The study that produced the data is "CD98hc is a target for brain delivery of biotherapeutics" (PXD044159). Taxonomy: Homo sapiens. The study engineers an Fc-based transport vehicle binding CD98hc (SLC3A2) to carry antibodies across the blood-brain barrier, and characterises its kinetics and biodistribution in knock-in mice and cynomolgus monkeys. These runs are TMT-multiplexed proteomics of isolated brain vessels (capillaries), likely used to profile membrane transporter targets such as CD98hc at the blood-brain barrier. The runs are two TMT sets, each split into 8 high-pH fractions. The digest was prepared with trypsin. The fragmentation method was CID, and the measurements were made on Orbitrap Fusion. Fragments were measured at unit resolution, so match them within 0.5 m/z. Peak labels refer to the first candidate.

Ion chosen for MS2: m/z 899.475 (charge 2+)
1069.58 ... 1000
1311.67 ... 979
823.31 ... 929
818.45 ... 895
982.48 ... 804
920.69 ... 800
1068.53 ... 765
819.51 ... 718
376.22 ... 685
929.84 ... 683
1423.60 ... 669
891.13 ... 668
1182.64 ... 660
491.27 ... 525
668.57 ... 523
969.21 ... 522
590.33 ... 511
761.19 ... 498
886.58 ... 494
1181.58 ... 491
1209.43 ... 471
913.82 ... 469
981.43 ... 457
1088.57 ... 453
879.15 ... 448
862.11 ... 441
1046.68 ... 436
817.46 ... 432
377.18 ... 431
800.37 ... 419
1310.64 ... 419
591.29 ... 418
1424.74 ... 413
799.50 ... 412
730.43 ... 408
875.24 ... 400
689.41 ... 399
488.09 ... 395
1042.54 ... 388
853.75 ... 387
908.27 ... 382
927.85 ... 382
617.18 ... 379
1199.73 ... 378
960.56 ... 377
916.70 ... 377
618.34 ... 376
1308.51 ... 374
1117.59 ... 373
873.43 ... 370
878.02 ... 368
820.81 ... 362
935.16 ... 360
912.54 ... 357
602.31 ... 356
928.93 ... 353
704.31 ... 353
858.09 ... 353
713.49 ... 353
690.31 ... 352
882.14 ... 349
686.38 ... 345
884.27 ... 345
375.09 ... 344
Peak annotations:
- 376.22: y1 +K(tmt)
- 491.27: y2 +D
- 590.33: y3 +V
- 689.41: y4 +V
- 818.45: y5 +E
- 981.43: y6 +Y
- 1068.53: y7 +S
- 1181.58: y8 +L
- 1310.64: y9 +E
- 1423.60: y10 +I
- 375.09: b3 +YPN
- 488.09: b4 +I
- 617.18: b5 +E
- 730.43: b6 +L
- 1424.74: y10 13C
Rank 1: YPNIELSYEVVDK(tmt)
Estimated confidence: very high, 99%
Next best: none
Elemental formula: C80[13C]4H129N16[15N]O26
Explained intensity: 25%
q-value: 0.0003
Source protein: U5 small nuclear ribonucleoprotein 200 kDa helicase (SNRNP200, O75643)
Measured neutral mass: 1796.935 Da
Order not shown by the fragments: Y1-N3